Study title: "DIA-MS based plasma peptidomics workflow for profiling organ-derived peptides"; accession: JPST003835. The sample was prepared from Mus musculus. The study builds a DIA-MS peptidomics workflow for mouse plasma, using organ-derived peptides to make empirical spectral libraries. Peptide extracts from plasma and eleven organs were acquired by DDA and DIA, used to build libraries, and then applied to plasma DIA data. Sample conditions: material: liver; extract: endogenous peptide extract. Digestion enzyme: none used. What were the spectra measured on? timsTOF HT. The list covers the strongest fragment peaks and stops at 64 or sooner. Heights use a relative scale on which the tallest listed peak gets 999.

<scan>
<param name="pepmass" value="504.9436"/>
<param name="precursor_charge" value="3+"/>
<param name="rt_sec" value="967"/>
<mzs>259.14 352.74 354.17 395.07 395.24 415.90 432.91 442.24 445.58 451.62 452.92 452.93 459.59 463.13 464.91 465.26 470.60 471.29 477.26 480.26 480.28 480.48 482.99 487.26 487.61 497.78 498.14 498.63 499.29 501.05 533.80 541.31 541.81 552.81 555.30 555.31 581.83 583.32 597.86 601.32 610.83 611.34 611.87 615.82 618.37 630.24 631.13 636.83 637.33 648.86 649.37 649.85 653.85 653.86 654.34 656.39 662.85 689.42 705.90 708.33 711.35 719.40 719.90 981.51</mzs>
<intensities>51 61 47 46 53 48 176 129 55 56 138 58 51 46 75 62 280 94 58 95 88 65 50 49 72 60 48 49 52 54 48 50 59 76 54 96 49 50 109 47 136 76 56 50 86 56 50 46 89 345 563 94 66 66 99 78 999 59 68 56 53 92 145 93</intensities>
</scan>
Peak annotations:
y11++: 649.37
b6++: 354.17
b9++: 552.81
b11++: 662.85
b12++: 719.40
b8-H2O++: 487.26
b11-H2O++: 653.85
b11-NH3++: 654.34
b12++ isotope: 719.90
Call: SQKFTDKRIGYLG [high]
PTMs: none; Elemental formula: C68H109N19O20; Precursor error: -0.4 ppm; Bond coverage: 5 of 12; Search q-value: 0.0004; From protein: AP-1 complex subunit gamma-1 (Ap1g1, P22892); Organism: Mus musculus; Precursor neutral mass: 1511.809 Da